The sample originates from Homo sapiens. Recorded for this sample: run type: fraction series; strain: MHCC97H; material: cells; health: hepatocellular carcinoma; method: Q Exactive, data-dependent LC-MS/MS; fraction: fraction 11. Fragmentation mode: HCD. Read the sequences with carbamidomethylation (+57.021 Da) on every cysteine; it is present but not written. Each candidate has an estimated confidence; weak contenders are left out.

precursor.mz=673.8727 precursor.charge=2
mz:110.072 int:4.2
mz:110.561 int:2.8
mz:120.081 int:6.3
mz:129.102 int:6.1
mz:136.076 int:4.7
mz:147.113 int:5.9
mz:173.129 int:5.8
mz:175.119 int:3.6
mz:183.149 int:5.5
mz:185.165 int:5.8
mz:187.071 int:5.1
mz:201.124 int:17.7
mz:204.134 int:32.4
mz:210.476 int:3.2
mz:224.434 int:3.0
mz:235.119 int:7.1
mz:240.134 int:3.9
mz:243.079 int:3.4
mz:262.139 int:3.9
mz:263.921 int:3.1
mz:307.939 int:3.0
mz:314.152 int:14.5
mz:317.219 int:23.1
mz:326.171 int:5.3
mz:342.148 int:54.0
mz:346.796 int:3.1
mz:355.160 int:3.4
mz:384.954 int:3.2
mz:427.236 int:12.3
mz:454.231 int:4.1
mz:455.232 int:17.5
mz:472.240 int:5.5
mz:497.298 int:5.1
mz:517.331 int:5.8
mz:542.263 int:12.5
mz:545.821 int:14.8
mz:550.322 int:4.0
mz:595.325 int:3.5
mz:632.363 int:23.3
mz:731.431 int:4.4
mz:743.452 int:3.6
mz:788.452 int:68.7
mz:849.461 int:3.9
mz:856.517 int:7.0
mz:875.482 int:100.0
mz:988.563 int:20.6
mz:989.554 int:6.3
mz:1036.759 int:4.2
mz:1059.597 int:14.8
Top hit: QMVLSGVDTVLGK
Confidence: 99%
Could also be: -
PTMs: none | Formula: C58H103N15O19S | Error: +2.5 ppm | Matched intensity: 69% | Cleavages seen: 9 of 12 | Taxon: Homo sapiens
Explained peaks:
mz,ion
129.102,y(1)-18
147.113,y(1)
173.129,int(LS-28)
201.124,int(LS)
204.134,y(2)
243.079,b(2)-17
317.219,y(3)
342.148,b(3)-17
455.232,b(4)-17
517.331,y(5)
542.263,b(5)-17
632.363,y(6)
731.431,y(7)
788.452,y(8)
875.482,y(9)
988.563,y(10)